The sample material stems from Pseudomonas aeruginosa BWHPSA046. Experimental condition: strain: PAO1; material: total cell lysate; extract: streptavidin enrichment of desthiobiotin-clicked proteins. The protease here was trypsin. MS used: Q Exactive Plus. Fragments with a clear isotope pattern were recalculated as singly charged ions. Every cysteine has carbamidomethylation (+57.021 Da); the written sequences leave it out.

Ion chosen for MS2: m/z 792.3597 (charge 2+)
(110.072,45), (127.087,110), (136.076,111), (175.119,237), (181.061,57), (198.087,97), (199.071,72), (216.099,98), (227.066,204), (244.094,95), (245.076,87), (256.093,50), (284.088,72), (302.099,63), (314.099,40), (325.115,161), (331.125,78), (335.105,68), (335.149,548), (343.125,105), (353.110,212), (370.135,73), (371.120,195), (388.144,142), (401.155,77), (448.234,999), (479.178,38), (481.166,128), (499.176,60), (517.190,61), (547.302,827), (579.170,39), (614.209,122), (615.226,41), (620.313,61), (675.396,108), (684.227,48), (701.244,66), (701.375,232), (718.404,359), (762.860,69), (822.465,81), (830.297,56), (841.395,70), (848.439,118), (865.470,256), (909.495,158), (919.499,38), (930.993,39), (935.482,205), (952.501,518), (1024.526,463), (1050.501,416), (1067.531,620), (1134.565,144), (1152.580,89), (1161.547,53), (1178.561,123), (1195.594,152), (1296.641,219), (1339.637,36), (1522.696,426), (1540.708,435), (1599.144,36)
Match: EDGSQDSFK[Carbamyl]VLCR
Posterior probability: 90%
Calculated monoisotopic mass: 1582.7046 Da | Mass error: +0.2 ppm | Bonds covered: 11 of 12 | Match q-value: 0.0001 | Residues whose order the peaks leave open: E1-D2
Peak annotations: 175.119 is y1 | 198.087 is SQ-H2O internal | 216.099 is SQ internal | 227.066 is b2-H2O | 244.094 is QD internal | 245.076 is b2 | 284.088 is b3-H2O | 302.099 is b3 | 331.125 is SQD internal | 335.149 is y2 | 371.120 is b4-H2O | 388.144 is DGSQ internal | 448.234 is y3 | 499.176 is b5-H2O | 517.190 is b5 | 547.302 is y4 | 614.209 is b6-H2O | 701.244 is b7-H2O | 701.375 is y5-NH3 | 718.404 is y5 | 848.439 is y6-NH3 | 865.470 is y6 | 935.482 is y7-NH3 | 952.501 is y7 | 1050.501 is y8-NH3 | 1067.531 is y8 | 1178.561 is y9-NH3 | 1195.594 is y9 | 1339.637 is y11